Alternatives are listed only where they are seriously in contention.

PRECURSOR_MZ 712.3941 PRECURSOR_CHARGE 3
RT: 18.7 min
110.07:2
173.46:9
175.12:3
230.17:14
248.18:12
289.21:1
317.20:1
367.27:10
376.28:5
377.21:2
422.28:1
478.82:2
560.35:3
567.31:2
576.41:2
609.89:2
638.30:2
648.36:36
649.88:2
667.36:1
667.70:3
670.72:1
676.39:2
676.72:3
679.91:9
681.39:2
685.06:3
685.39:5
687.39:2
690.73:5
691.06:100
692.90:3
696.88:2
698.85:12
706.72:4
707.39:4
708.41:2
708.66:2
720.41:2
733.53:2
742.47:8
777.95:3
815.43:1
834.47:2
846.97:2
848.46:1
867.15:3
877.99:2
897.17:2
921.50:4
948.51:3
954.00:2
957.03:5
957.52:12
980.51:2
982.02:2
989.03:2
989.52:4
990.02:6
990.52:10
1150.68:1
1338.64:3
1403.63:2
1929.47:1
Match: [TMT6plex]-SSSM[Oxidation]LSFSNTDK[TMT6plex]K[TMT6plex] (confidence 90%)
PTMs: a TMT 6/10/11-plex tag on the N-terminus, oxidation on M4, a TMT 6/10/11-plex tag on K12 and a TMT 6/10/11-plex tag on K13
Molecular formula: C83[13C]12H158N19[15N]3O30S
Monoisotopic mass: 2134.1549 Da
Bonds covered: 6 of 12
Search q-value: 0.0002
Species: Homo sapiens
Residues the ladder does not order: S2-M4, S6-F7, S8-D11
Peak annotations: 230.17 [intact tag], 289.21 [a1], 317.20 [b1], 367.27 [y2++], 376.28 [y1], 638.30 [b4], 687.39 [b5-CH4SO], 691.06 [precursor-CH4SO+++], 692.90 [y8++], 733.53 [y2], 1150.68 [y6], 1338.64 [b11-CH4SO]

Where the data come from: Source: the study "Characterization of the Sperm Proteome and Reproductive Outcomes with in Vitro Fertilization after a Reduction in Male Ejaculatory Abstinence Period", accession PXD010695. The sample under study is from Homo sapiens. Conditions of this sample: material: sperm from semen; clinical group: normal. Protease used: trypsin. For these measurements the instrument was Orbitrap Fusion and fragmentation was done by HCD.